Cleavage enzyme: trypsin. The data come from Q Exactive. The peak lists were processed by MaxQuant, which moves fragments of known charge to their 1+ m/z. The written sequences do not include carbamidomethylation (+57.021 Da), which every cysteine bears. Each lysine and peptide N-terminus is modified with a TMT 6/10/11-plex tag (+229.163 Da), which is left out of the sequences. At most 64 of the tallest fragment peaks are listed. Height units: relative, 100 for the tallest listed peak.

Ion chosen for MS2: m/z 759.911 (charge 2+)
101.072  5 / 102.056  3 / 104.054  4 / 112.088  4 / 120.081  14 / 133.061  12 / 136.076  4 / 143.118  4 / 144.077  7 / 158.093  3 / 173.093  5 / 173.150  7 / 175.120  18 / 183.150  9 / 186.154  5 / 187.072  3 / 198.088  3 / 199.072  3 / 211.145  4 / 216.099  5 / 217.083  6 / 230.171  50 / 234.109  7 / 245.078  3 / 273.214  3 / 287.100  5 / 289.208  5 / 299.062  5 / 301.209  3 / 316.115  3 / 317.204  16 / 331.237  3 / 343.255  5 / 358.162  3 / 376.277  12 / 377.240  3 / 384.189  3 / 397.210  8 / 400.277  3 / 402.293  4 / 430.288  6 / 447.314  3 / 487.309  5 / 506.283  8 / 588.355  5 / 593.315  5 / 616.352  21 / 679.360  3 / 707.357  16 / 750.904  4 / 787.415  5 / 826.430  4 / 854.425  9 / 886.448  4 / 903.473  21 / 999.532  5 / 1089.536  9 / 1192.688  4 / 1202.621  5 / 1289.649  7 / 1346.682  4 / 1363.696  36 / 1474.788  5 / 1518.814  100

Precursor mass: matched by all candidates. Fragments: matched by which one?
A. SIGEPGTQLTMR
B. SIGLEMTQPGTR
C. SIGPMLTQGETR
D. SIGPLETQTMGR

Selected: A, SIGEPGTQLTMR.

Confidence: 99%
Fragment annotation: {"y1": 175.120, "y8": 903.473, "y10": 1089.536, "y11": 1202.621, "b1": 317.204, "b2": 430.288, "b3": 487.309, "b4": 616.352, "b8": 999.532, "y1-NH3": 158.093, "y8-NH3": 886.448, "a1": 289.208, "a2": 402.293, "a4": 588.355, "precursor-H2O²⁺": 750.904, "precursor": 1518.814, "int. PGTQ": 384.189, "int. IGEP": 397.210, "imm(Q)": 101.072, "imm(E)": 102.056, "imm(M)": 104.054, "imm(R-NH3)": 112.088, "tag ion": 230.171}